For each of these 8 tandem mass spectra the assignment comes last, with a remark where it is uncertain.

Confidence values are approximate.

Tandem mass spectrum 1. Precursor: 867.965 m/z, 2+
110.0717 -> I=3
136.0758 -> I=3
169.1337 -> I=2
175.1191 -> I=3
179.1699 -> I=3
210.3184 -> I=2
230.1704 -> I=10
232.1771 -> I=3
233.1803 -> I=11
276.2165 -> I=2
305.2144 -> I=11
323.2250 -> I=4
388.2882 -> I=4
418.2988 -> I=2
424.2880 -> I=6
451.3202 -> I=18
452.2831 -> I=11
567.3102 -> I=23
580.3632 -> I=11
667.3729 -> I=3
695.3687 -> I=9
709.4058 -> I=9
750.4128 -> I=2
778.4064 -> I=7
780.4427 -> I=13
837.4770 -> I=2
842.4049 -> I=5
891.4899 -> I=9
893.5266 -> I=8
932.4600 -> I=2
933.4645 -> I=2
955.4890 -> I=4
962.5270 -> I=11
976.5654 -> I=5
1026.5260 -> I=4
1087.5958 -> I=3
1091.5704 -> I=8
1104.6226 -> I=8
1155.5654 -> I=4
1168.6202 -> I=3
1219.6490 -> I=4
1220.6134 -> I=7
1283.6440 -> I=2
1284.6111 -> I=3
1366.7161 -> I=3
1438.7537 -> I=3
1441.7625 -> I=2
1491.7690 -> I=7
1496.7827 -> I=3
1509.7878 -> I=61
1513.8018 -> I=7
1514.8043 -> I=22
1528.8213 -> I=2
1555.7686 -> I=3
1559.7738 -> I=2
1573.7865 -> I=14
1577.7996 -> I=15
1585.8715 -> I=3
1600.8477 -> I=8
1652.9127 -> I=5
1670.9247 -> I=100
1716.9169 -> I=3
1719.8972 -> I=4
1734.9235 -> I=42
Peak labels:
305.2144: cleaved tag
424.2880: a(1)
451.3202: y(1)
452.2831: b(1)
567.3102: b(2)
580.3632: y(2)
667.3729: a(3)
695.3687: b(3)
709.4058: y(3)
778.4064: b(4)-CH4SO
780.4427: y(4)
842.4049: b(4)
891.4899: b(5)-CH4SO
893.5266: y(5)
955.4890: b(5)
962.5270: b(6)-CH4SO
976.5654: y(6)-CH4SO
1026.5260: b(6)
1091.5704: b(7)-CH4SO
1104.6226: y(7)-CH4SO
1155.5654: b(7)
1168.6202: y(7)
1219.6490: y(8)-CH4SO
1220.6134: b(8)-CH4SO
1283.6440: y(8)
1284.6111: b(8)
1734.9235: precursor
Peptide call: (tmtpro)-FDQM(ox)LAEEK(tmtpro)
Confidence: 99%
Modified residues: a TMTpro tag on the N-terminus, oxidation on M4 and a TMTpro tag on K9 | Formula: C64[13C]14H125N13[15N]4O24S | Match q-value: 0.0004 | Neutral mass: 1733.915 Da

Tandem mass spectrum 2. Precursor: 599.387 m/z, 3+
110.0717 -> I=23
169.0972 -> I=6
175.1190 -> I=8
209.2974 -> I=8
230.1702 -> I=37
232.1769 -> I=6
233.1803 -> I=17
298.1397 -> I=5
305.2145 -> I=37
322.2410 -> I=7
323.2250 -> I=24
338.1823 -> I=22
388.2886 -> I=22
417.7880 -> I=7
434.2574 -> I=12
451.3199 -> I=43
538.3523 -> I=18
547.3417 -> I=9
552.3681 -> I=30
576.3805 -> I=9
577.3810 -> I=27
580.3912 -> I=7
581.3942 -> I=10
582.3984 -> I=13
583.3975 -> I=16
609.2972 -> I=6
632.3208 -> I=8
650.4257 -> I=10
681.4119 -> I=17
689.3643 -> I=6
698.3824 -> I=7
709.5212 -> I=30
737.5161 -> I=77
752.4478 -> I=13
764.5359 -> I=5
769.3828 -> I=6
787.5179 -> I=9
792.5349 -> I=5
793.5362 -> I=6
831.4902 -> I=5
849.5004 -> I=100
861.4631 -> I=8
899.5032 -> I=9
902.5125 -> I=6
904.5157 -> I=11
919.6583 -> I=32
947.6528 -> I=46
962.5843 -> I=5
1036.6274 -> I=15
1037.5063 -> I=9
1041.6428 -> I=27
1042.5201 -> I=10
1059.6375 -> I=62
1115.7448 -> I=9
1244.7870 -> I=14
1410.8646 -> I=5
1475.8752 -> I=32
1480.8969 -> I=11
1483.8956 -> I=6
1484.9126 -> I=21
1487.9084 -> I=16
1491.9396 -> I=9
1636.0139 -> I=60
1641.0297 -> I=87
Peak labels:
169.0972: int. PA
298.1397: int. PAE
305.2145: cleaved tag
417.7880: b(2)^2
451.3199: y(1)
552.3681: y(2)
681.4119: y(3)
709.5212: a(1)
737.5161: b(1)
752.4478: y(4)
831.4902: y(5)-H2O
849.5004: y(5)
919.6583: a(3)
947.6528: b(3)
962.5843: y(6)
1059.6375: y(7)
1115.7448: b(5)
1244.7870: b(6)
Peptide call: (tmtpro)-K(tmtpro)PLPAETK(tmtpro)
Confidence: 99%
Modified residues: a TMTpro tag on the N-terminus, a TMTpro tag on K1 and a TMTpro tag on K8 | Formula: C64[13C]21H145N13[15N]6O21 | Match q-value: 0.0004 | Taxon: Python bivittatus | Neutral mass: 1795.139 Da

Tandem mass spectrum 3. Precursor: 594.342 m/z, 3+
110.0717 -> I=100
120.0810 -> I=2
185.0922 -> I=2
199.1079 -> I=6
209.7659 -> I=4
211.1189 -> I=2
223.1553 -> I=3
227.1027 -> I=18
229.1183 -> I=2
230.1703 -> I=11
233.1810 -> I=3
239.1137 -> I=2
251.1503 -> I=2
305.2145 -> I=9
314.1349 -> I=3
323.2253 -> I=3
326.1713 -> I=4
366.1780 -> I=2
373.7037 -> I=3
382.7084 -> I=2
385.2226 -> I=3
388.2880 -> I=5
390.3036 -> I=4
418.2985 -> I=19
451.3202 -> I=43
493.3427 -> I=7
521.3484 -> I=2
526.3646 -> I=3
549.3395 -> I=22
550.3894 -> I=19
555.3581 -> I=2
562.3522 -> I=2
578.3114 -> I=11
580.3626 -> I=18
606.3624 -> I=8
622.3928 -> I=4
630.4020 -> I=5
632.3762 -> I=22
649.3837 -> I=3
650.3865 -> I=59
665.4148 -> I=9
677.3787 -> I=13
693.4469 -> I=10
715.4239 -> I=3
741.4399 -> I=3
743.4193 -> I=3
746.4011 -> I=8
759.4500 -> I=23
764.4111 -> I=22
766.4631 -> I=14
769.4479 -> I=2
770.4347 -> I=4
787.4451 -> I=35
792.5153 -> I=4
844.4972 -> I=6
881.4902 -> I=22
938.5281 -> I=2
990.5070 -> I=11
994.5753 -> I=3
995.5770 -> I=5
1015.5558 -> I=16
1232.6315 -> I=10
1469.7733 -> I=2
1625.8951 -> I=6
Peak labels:
110.0717: Imm-H
211.1189: int. TH-CO
223.1553: int. HI-CO
229.1183: int. ID
239.1137: int. TH
251.1503: int. HI
305.2145: cleaved tag
366.1780: int. HID
385.2226: b(4)-H2O^2
390.3036: a(1)
418.2985: b(1)
451.3202: y(1)
521.3484: a(2)
549.3395: b(2)
550.3894: y(2)
622.3928: a(3)
632.3762: b(3)-H2O
650.3865: b(3)
665.4148: y(3)
759.4500: a(4)
766.4631: y(4)
787.4451: b(4)
881.4902: y(5)
994.5753: y(6)
1015.5558: b(6)
Peptide call: (tmtpro)-LMTHIDTDVK(tmtpro)
Confidence: 99%
Modified residues: a TMTpro tag on the N-terminus and a TMTpro tag on K10 | Formula: C66[13C]14H135N15[15N]4O23S | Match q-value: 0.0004 | Taxon: Python bivittatus | Neutral mass: 1780.004 Da

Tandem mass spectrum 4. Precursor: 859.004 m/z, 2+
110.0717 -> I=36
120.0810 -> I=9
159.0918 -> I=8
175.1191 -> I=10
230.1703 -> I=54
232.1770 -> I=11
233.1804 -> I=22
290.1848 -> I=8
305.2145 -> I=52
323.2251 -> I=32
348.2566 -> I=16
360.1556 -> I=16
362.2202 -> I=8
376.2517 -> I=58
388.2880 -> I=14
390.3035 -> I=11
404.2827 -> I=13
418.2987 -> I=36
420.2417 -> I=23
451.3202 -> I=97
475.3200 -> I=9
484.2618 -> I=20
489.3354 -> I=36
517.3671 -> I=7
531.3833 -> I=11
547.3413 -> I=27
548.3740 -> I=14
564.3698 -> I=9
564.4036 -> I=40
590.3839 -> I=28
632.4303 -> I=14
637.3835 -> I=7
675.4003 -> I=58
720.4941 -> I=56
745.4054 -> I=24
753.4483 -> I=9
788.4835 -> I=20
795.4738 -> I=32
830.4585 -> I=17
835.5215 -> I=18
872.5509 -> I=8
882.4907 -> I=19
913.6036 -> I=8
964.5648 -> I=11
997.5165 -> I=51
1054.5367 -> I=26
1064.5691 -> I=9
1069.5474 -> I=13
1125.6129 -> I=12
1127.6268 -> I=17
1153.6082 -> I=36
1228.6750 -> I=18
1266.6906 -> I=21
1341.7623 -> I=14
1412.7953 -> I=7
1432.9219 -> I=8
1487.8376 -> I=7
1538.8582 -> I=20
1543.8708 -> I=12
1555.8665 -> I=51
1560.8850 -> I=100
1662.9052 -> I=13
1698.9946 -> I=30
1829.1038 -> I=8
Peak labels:
305.2145: cleaved tag
348.2566: a(1)
376.2517: b(1)
451.3202: y(1)
489.3354: b(2)
564.4036: y(2)
590.3839: b(3)
720.4941: y(4)
753.4483: b(4)
835.5215: y(5)
882.4907: b(5)
964.5648: y(6)
997.5165: b(6)
1054.5367: b(7)
1125.6129: a(8)
1127.6268: y(7)
1153.6082: b(8)
1228.6750: y(8)
1266.6906: b(9)
1341.7623: y(9)
Peptide call: (tmtpro)-ALTYEDGVLK(tmtpro)
Confidence: 99%
Modified residues: a TMTpro tag on the N-terminus and a TMTpro tag on K10 | Formula: C66[13C]14H131N13[15N]4O23 | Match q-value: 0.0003 | Taxon: Python bivittatus | Neutral mass: 1715.993 Da

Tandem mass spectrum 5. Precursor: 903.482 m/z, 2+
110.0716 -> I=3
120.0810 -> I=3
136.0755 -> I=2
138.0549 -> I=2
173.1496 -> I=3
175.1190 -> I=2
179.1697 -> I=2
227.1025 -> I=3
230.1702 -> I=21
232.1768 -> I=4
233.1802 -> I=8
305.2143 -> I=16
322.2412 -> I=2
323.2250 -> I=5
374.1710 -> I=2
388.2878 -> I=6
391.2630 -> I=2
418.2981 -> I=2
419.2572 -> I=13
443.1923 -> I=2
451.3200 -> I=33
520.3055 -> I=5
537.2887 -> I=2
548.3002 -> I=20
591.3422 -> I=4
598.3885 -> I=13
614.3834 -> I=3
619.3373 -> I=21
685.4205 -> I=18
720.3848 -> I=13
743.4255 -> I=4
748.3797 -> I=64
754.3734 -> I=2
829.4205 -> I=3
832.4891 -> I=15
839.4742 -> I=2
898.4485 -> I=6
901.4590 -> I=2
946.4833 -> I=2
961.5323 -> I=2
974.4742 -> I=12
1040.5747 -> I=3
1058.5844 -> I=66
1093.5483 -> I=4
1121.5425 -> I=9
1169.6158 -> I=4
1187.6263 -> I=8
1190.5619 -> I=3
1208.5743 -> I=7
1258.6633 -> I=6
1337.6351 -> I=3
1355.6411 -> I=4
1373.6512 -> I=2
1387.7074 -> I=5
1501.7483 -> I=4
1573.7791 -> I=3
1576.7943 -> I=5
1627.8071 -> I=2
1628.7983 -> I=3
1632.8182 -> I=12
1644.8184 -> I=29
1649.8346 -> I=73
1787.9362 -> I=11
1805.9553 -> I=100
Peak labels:
120.0810: Imm-F
227.1025: int. EP
305.2143: cleaved tag
374.1710: int. PEF
391.2630: a(1)
419.2572: b(1)
451.3200: y(1)
520.3055: a(2)
548.3002: b(2)
591.3422: a(3)
598.3885: y(2)
619.3373: b(3)
685.4205: y(3)
720.3848: a(4)
748.3797: b(4)
832.4891: y(4)
946.4833: a(6)
961.5323: y(5)
974.4742: b(6)
1040.5747: y(6)-H2O
1058.5844: y(6)
1093.5483: a(7)
1121.5425: b(7)
1169.6158: y(7)-H2O
1187.6263: y(7)
1190.5619: b(8)-H2O
1208.5743: b(8)
1258.6633: y(8)
1337.6351: b(9)-H2O
1355.6411: b(9)
1387.7074: y(9)
1805.9553: precursor
Peptide call: (tmtpro)-NEAEPEFSFK(tmtpro)
Confidence: 99%
Modified residues: a TMTpro tag on the N-terminus and a TMTpro tag on K10 | Formula: C70[13C]14H126N14[15N]4O25 | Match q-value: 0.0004 | Taxon: Python bivittatus | Neutral mass: 1804.949 Da

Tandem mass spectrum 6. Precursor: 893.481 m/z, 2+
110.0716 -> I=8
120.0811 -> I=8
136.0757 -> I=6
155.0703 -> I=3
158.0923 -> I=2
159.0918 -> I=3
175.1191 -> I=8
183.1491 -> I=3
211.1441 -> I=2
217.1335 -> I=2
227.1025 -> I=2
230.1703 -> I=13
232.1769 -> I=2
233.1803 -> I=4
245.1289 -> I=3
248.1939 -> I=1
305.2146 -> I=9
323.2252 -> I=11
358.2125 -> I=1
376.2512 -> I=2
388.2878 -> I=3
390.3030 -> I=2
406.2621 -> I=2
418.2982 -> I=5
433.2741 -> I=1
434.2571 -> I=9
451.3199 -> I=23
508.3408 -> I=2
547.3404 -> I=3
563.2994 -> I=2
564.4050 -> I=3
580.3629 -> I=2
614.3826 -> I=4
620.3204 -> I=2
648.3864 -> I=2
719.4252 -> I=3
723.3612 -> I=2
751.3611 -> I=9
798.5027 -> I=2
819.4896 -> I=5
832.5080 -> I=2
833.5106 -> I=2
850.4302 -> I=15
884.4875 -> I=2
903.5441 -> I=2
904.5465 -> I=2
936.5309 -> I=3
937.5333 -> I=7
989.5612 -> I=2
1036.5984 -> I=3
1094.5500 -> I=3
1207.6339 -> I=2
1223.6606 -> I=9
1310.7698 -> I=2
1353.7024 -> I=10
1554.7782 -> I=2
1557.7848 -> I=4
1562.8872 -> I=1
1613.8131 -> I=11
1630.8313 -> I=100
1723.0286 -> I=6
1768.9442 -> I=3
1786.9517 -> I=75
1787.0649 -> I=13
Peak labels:
120.0811: Imm-F
158.0923: y(1)-NH3
175.1191: y(1)
305.2146: cleaved tag
406.2621: a(1)
434.2571: b(1)
563.2994: b(2)
620.3204: b(3)
751.3611: b(4)
850.4302: b(5)
936.5309: y(8)
1094.5500: b(7)
1207.6339: b(8)
1223.6606: y(11)
Peptide call: (tmtpro)-EEGMVPFIFVGTR
Confidence: 99%
Modified residues: a TMTpro tag on the N-terminus | Formula: C76[13C]7H129N17[15N]2O22S | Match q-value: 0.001 | Taxon: Python bivittatus | Neutral mass: 1784.947 Da

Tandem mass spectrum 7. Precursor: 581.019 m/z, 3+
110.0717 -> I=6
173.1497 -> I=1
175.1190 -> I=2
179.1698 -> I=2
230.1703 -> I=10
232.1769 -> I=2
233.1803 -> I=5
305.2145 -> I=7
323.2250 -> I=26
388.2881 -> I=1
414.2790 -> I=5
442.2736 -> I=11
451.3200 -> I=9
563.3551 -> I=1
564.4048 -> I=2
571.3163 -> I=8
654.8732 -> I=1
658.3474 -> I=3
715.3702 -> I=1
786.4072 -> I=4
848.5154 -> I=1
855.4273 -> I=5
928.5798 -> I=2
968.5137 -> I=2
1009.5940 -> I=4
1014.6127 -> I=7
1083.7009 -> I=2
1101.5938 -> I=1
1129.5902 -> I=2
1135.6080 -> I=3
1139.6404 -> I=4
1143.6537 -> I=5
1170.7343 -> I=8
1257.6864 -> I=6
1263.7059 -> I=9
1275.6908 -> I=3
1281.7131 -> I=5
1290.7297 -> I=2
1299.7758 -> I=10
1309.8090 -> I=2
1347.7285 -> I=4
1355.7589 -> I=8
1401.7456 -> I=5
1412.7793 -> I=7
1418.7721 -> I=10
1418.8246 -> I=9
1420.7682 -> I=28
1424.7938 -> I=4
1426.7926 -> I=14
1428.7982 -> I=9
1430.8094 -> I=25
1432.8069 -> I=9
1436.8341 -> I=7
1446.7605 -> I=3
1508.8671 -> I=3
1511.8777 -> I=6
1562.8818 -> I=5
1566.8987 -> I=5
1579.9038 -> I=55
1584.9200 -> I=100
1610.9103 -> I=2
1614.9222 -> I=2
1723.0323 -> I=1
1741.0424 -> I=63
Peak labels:
110.0717: Imm-H
305.2145: cleaved tag
414.2790: a(1)
442.2736: b(1)
451.3200: y(1)
658.3474: b(3)
1083.7009: y(4)
1290.7297: b(6)
1299.7758: y(6)
1741.0424: precursor
Peptide call: (tmtpro)-HTDEAK(tmtpro)K(tmtpro)
Confidence: 75%
Also possible: other (prob. 25%)
Neutral mass: 1740.035 Da

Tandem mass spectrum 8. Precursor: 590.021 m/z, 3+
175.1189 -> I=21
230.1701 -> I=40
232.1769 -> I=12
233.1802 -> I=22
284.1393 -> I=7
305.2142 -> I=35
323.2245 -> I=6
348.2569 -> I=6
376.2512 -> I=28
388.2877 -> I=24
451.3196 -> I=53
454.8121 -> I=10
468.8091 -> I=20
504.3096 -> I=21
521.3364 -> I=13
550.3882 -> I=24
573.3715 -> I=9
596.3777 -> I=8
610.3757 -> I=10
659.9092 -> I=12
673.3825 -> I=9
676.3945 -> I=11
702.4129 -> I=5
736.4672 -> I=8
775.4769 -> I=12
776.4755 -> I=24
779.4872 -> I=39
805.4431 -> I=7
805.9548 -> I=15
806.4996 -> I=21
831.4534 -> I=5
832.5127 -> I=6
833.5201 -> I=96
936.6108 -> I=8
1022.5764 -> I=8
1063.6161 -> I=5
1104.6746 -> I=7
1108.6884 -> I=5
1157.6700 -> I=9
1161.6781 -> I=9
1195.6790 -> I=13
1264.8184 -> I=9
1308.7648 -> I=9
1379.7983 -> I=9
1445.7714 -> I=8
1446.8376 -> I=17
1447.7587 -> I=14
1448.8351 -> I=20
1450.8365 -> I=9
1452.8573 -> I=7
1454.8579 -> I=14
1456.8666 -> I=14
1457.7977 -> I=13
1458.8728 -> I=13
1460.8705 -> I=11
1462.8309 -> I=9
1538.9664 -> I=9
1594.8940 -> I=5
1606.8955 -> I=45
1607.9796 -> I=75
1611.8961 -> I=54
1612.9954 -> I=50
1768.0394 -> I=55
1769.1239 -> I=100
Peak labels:
175.1189: y(1)
305.2142: cleaved tag
348.2569: a(1)
376.2512: b(1)
573.3715: y(5)
702.4129: y(6)
831.4534: y(7)
1195.6790: b(5)
1308.7648: b(6)
1379.7983: b(7)
1462.8309: b(8)-H2O
1768.0394: precursor
Peptide call: (tmtpro)-AK(tmtpro)EEELATLR
Confidence: 90%
Modified residues: a TMTpro tag on the N-terminus and a TMTpro tag on K2 | Formula: C65[13C]14H136N16[15N]4O24 | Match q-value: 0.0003 | Taxon: Python bivittatus | Neutral mass: 1767.041 Da

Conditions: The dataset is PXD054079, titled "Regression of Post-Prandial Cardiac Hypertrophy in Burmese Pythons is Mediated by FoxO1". The sample derives from Python bivittatus. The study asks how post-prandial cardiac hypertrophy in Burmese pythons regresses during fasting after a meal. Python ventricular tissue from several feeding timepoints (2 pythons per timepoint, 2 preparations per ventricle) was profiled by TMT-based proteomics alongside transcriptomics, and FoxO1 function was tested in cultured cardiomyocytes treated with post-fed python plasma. Digestion enzyme: trypsin. The instrument in this experiment was Q Exactive HF-X. Note that fragments of known charge are reported as if singly charged.